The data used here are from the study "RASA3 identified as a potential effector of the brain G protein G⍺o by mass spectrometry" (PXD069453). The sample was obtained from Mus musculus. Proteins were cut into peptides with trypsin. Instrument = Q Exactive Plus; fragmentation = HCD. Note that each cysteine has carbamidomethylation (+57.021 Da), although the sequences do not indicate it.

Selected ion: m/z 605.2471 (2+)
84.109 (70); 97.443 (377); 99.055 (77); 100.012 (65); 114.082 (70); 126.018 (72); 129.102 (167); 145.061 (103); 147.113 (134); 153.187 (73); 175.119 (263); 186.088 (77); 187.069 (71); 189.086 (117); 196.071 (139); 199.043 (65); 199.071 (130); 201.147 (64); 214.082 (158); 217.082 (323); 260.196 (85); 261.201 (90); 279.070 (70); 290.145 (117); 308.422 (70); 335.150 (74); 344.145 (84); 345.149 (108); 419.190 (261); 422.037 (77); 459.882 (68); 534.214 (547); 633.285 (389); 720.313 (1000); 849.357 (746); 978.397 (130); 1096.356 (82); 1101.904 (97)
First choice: GSSEESVDEDR
Estimated confidence: 0.99
Molecular formula: C45H72N14O25
Calculated monoisotopic mass: 1208.4793 Da
Bond coverage: 9 of 10
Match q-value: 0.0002
Source protein: Ankyrin-2 (Ank2, Q8C8R3)
Taxon: Mus musculus
Neutral mass: 1208.480 Da
Ion assignments: {"145.061": "b2", "175.119": "y1", "189.086": "int. SE-CO", "199.071": "int. SE-H2O", "214.082": "b3-H2O", "217.082": "int. SE", "290.145": "y2", "344.145": "int. VDE", "419.190": "y3", "534.214": "y4", "633.285": "y5", "720.313": "y6", "849.357": "y7", "978.397": "y8"}